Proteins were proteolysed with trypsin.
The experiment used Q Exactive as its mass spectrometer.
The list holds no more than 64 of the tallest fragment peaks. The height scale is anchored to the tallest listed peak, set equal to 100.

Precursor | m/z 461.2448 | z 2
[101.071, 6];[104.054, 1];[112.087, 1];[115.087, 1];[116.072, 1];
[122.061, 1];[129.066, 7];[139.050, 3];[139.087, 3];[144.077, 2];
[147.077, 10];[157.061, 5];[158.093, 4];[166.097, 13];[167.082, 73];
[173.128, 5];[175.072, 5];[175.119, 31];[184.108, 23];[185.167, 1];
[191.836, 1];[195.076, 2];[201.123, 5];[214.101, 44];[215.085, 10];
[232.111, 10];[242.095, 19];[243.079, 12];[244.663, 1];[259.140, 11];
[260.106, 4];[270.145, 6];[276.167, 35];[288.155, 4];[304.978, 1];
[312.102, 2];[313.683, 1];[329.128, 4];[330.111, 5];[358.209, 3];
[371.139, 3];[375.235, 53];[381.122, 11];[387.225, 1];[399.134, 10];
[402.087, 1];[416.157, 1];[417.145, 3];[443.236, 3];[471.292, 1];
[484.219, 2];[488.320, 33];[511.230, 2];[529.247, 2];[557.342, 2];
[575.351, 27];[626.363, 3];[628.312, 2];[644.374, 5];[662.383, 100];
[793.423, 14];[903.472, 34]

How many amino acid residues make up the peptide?
Number of residues: 8.

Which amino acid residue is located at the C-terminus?
R, arginine.

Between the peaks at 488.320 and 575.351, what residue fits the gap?
Gap: 87.031 | Match: serine (S) | Residue mass: 87.032

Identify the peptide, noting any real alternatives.
1. QMSSLVTR (almost certain, 99%)

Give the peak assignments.
mz,ion
175.119,y1
276.167,y2
375.235,y3
488.320,y4
244.663,y4(2+)
575.351,y5
662.383,y6
793.423,y7
260.106,b2
158.093,y1-NH3
259.140,y2-NH3
358.209,y3-NH3
471.292,y4-NH3
557.342,y5-H2O
644.374,y6-H2O
242.095,b2-H2O
243.079,b2-NH3
329.128,b3-H2O
330.111,b3-NH3
416.157,b4-H2O
417.145,b4-NH3
529.247,b5-H2O
628.312,b6-H2O
101.071,a1
232.111,a2
147.077,int(SS-CO)
157.061,int(SS-H2O)
173.128,int(SL-CO)
175.072,int(SS)
201.123,int(SL)
270.145,int(SSL-H2O)
288.155,int(SSL)
387.225,int(SSLV)
104.054,imm M
112.087,imm R-NH3

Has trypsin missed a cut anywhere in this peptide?
No missed cleavages.